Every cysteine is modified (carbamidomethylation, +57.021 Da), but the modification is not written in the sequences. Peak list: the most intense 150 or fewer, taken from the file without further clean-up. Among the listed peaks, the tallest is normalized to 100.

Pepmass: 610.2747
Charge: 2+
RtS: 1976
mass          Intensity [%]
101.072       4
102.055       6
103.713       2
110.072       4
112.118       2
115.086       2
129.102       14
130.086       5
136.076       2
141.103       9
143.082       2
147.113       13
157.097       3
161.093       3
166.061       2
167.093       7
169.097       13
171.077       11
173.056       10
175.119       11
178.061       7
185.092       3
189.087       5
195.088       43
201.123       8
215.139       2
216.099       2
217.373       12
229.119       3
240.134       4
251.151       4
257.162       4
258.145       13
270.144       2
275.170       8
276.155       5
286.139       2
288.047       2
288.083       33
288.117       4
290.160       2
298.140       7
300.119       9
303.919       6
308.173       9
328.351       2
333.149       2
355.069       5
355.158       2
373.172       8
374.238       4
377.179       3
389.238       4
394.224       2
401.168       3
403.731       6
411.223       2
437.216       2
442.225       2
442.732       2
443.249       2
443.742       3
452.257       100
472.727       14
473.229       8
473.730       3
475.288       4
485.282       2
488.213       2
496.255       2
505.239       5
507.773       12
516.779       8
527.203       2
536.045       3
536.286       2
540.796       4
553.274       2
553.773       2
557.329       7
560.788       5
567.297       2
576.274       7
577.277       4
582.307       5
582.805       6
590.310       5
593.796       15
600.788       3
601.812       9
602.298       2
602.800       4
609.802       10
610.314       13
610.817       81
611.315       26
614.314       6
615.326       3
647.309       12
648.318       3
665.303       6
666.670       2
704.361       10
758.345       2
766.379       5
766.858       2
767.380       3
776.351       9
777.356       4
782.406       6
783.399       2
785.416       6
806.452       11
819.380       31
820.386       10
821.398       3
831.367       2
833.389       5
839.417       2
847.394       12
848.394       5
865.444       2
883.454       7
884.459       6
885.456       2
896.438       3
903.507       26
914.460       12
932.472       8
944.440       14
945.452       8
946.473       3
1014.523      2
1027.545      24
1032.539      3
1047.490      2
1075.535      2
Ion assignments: 147.113 [y1] | 275.170 [y2] | 374.238 [y3] | 475.288 [y4] | 590.310 [y5] | 704.361 [y6] | 819.380 [y7] | 932.472 [y8] | 1047.490 [y9] | 173.056 [b2] | 288.083 [b3] | 401.168 [b4] | 129.102 [y1-H2O] | 130.086 [y1-NH3] | 257.162 [y2-H2O] | 258.145 [y2-NH3] | 914.460 [y8-H2O] | 373.172 [a4] | 101.072 [immonium Q] | 820.386 [y7 isotope]
Sequence: N[Deamidated]GDIDNDTVQK 98%
Modified residues: deamidation on N1
Calculated mass: 1218.5364 Da
Share of listed intensity explained: 19%
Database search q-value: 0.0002
From protein: ATP-dependent 6-phosphofructokinase, platelet type (Pfkp, Q9WUA3)
Residues: 150-160

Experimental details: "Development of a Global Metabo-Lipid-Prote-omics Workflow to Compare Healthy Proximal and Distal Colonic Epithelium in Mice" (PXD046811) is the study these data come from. The sample is from Mus musculus. Experimental condition: genotype: wild type; health: healthy. Digestion protease: trypsin. Note that the data were acquired on Q Exactive HF-X with HCD fragmentation.